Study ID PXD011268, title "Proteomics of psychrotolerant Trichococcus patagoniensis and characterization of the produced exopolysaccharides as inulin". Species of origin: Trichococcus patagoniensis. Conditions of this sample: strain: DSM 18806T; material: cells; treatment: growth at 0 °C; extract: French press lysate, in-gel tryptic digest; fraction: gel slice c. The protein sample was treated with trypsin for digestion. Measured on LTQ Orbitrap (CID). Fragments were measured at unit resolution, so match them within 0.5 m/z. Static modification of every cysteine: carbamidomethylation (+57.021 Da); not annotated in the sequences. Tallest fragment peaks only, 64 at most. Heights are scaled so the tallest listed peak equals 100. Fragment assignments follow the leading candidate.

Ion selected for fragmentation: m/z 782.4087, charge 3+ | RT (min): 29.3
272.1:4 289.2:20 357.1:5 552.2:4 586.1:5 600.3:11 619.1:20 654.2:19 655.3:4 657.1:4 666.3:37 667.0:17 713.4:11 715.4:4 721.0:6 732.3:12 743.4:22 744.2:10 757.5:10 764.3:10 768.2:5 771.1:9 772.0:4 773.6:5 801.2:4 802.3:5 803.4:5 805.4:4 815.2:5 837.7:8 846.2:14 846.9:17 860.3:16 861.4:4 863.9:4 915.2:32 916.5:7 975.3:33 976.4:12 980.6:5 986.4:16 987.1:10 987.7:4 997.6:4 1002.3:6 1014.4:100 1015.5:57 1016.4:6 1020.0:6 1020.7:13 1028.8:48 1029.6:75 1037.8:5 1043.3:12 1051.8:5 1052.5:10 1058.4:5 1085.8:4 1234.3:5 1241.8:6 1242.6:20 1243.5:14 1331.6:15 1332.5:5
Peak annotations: 289.2 y2, 619.1 y5, 732.3 y6, 803.4 y7, 860.3 y8, 975.3 y9, 552.2 y10 2+, 1234.3 y11, 1331.6 y12, 666.3 y12 2+, 846.9 y15 2+, 654.2 b6, 801.2 b7, 915.2 b8, 1014.4 b9, 1242.6 b11, 743.4 b13 2+, 863.9 b16 2+, 1028.8 b19 2+, 1020.0 b19-H2O 2+, 986.4 a9, 764.3 y14-NH3 2+ or y14-H2O 2+, 655.3 b6 iso1, 861.4 y8 iso1, 976.4 y9 iso1, 1015.5 b9 iso1, 1243.5 b11 iso1, 1332.5 y12 iso1
Likeliest peptide: VLVRADFNVPMKDGAITNDNR, very high, 99%
PTMs: none
Chemical formula: C100H165N31O32S
Share of listed intensity explained: 64%
Cleavages seen: 12 of 20
Source protein: Phosphoglycerate kinase (pgk, A0A2T5IN96)
Neutral mass: 2344.204 Da